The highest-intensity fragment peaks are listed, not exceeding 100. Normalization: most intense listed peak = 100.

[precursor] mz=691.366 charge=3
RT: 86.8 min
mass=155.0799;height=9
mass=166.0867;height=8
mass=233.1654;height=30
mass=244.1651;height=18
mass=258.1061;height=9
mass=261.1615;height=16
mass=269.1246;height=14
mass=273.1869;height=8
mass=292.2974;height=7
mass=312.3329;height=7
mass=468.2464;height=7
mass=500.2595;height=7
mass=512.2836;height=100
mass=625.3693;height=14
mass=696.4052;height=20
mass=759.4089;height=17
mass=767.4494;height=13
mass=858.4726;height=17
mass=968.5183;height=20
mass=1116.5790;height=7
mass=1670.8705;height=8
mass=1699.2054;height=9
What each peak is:
- y2, 244.1651
- y5, 512.2836
- y6, 625.3693
- y7, 696.4052
- y8, 767.4494
- y10, 968.5183
- b2, 261.1615
- b7, 759.4089
- b8, 858.4726
- a2, 233.1654
- int. PGN, 269.1246
Ranked matches:
1. FLEQAGLVVM[Oxidation]SNAAIPGNPK - strong
PTMs: oxidation on M10
Elemental formula: C92H150N24O28S
Calculated monoisotopic mass: 2071.0772 Da
Share of listed intensity explained: 76%
Backbone bonds with an ion: 9 of 19
Source protein: TEP1-F (RvY_13322, A0A1D1VMF5)
Position in protein: 684-703
Organism: Ramazzottius varieornatus
Precursor neutral mass: 2071.076 Da
Stretches of unproven order: F1-L2, E3-L7, V9-M10, S11-N12, P16-N18, P19-K20

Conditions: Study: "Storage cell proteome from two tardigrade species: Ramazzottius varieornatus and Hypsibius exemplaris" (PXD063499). Species in the dataset: Ramazzottius varieornatus and Hypsibius exemplaris. Conditions of this sample: material: storage cells; treatment: starved 48 h. Peptides were generated by digestion with trypsin. The spectra come from Orbitrap Exploris 480, and fragmentation was by HCD.